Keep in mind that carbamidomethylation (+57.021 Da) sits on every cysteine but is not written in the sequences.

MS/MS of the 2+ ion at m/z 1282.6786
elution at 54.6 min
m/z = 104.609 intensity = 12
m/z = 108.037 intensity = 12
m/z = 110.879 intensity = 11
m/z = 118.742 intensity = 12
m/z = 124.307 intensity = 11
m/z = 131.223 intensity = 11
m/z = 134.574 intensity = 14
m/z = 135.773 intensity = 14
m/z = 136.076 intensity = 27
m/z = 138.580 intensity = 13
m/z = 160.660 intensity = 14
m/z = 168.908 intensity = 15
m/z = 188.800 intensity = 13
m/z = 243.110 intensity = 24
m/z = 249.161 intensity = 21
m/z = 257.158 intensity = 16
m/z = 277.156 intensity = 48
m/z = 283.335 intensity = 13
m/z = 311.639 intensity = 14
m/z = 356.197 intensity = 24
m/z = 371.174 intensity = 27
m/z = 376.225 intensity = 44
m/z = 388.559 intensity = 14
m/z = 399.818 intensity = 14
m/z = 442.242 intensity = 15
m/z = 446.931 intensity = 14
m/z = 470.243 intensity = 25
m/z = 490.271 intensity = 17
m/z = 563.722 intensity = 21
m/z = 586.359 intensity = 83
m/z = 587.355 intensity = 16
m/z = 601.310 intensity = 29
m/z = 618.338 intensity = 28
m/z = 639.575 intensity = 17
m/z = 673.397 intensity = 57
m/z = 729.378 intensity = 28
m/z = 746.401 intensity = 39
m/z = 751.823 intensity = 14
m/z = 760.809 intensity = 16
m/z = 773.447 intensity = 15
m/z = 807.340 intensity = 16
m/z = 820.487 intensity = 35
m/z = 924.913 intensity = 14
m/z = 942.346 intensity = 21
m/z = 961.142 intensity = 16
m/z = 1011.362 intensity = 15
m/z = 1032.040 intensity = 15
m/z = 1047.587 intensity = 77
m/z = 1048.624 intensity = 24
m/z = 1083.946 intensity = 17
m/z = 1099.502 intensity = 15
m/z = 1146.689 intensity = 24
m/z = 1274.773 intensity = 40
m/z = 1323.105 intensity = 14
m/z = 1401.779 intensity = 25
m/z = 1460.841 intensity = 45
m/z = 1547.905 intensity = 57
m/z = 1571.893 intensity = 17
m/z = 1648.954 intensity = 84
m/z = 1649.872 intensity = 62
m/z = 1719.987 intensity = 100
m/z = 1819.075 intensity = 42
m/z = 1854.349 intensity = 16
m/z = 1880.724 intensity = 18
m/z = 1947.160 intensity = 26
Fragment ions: 586.359 y5 | 1047.587 y10 | 673.397 y6 | 277.156 b2 | 376.225 b3 | 601.310 b6-NH3 | 618.338 b6 | 136.076 immonium Y | 356.197 internal-GAQV | 243.110 internal-NGA | 249.161 a2 | 490.271 b4
Putative peptide: LYVNGAQVATSGEQVGGIFSPLTQK 0.90
Chemical formula: C114H182N30O37 | Monoisotopic mass: 2563.3282 Da | Cleavages seen: 7 of 24 | From protein: Pappalysin-1 (PAPPA, Q13219) | Protein positions: 210-234 | Protein's organism: Homo sapiens | Residues the ladder does not order: L1-Y2, G5-A6, Q7-V15, G16-F19, P21-K25

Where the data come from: The material is from Homo sapiens. Protein cleavage by trypsin. Peptide fragmentation: HCD.